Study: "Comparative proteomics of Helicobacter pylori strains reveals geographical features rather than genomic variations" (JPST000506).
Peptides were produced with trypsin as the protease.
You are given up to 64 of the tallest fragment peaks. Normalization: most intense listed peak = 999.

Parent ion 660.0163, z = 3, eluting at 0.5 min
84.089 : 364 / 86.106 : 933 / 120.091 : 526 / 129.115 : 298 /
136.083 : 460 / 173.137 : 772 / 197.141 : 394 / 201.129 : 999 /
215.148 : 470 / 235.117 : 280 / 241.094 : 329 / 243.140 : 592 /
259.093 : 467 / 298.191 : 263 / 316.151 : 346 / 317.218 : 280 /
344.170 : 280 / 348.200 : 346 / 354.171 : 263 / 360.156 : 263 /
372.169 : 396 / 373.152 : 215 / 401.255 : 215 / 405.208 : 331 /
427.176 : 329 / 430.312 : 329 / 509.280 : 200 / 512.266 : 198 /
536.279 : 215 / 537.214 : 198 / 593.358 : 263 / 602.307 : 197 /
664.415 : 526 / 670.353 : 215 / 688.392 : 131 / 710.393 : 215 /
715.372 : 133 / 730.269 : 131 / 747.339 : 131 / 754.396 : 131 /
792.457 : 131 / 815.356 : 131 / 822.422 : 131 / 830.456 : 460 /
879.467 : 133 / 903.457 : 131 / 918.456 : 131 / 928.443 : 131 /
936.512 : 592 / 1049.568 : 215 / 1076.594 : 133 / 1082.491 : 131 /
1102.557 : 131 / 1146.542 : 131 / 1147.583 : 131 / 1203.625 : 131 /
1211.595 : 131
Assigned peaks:
b3	316.151
y3	317.218
y5	593.358
y6	664.415
y7	792.457
y9	936.512
Candidates, best first:
  SIDIEELEIGSQAYLLGK (90%)
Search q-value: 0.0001
Protein: DNA polymerase III subunit alpha (dnaE, P56157)
Protein positions: 1018-1035
Organism: Helicobacter pylori
Precursor neutral mass: 1977.027 Da